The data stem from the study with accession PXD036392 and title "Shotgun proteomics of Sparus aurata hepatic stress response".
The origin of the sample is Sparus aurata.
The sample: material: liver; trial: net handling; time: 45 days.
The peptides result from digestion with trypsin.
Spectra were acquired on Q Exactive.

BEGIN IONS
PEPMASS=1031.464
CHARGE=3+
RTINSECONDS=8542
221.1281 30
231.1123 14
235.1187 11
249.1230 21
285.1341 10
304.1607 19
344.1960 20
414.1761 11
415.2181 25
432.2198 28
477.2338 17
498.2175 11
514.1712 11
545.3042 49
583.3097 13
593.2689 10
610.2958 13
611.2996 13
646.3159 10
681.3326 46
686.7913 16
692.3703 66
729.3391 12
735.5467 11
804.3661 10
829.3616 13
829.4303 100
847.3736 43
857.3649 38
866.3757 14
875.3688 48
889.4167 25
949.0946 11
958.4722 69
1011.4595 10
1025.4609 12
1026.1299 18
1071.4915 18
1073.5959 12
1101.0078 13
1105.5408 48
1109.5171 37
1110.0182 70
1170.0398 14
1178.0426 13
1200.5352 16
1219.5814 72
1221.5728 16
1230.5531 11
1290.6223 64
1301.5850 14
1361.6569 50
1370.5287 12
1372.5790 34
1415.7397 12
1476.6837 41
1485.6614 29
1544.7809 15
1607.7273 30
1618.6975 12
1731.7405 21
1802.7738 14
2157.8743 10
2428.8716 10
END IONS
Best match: FTLDC(cam)THPVEDGIMDAANFEHFLQER
Probability correct: 99%
Other possibilities: none in contention
Modified residues: carbamidomethylation on C5 | Molecular formula: C135H198N36O44S2 | Calculated monoisotopic mass: 3091.3804 Da | Explained intensity: 85% | Backbone bonds with an ion: 20 of 25 | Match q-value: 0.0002 | Neutral mass: 3091.370 Da
Annotated peaks:
221.1281: a2
231.1123: b2-H2O
235.1187: internal-HP
249.1230: b2
285.1341: internal-HF
304.1607: y2
344.1960: b3-H2O
414.1761: internal-FEH
415.2181: y6^2
432.2198: y3
477.2338: b4
498.2175: internal-PVEDG
514.1712: internal-DC(cam)TH
545.3042: y4
610.2958: y9^2
611.2996: internal-PVEDGI
681.3326: y11^2
686.7913: b12^2
692.3703: y5
804.3661: y13^2
829.4303: y6
847.3736: a7
857.3649: b7-H2O
866.3757: b15^2
875.3688: b7
889.4167: y15^2
958.4722: y7
1011.4595: y17^2
1025.4609: parent-H2O^3
1071.4915: b9
1101.0078: y19-NH3^2
1105.5408: y8
1109.5171: y19^2
1110.0182: y19^2 isotope
1178.0426: y20^2
1200.5352: b10
1219.5814: y9
1290.6223: y10
1361.6569: y11
1372.5790: b12
1476.6837: y12
1485.6614: b13
1607.7273: y13
1731.7405: b15
1802.7738: b16